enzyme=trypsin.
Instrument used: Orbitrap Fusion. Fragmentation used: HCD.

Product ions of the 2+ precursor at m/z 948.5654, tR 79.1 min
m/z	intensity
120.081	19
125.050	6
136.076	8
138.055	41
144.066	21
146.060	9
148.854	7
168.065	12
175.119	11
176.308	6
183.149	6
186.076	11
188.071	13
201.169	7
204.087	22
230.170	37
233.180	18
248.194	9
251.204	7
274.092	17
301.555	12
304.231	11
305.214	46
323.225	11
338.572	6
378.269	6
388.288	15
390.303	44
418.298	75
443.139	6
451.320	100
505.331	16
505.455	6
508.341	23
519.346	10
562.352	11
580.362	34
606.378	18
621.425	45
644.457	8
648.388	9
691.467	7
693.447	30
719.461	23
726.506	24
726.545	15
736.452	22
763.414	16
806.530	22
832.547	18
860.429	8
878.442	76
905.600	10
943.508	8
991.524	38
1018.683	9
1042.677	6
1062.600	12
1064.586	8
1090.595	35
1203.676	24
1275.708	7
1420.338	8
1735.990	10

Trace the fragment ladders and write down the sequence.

For precursor m/z 948.5654 and charge 2+: neutral mass 1895.116 Da.

y-ion ladder, read starting at the C-terminus, from H2O plus a proton (19.018):
y1 451.320: +432.302 = K(+304.21)
y2 580.362: +129.042 = E
y3 693.447: +113.085 = L/I
y4 806.530: +113.083 = L/I
y5 905.600: +99.070 = V
y6 1018.683: +113.083 = L/I
Remainder from the last y ion to MH+: 877.44 = a stretch of undetermined residues

For the b series, read from the N-terminus and start from a proton (1.007):
b1 418.298: +417.291 = L/I with the terminal +304.21
b2 519.346: +101.048 = T
b3 648.388: +129.042 = E
b4 763.414: +115.026 = D
b5 878.442: +115.028 = D
b6 991.524: +113.082 = L/I
b7 1090.595: +99.071 = V
b8 1203.676: +113.081 = L/I
Remaining mass between the last b ion and MH+ - H2O: 674.44 = a stretch of undetermined residues

Peptide matched to the spectrum: (tmtpro)-LTEDDLVLLEK(tmtpro), computed mass 1895.111 Da. The masses do not tell L from I, so that choice is not read from the ladders.

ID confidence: 0.99
Assigned peaks:
tag ion 305.214
a1 390.303
b1 418.298
y1 451.320
b2 519.346
y2-H2O 562.352
y2 580.362
b3 648.388
y3 693.447
b4 763.414
y4 806.530
b5-H2O 860.429
b5 878.442
y5 905.600
b6 991.524
y6 1018.683
a7 1062.600
b7 1090.595
b8 1203.676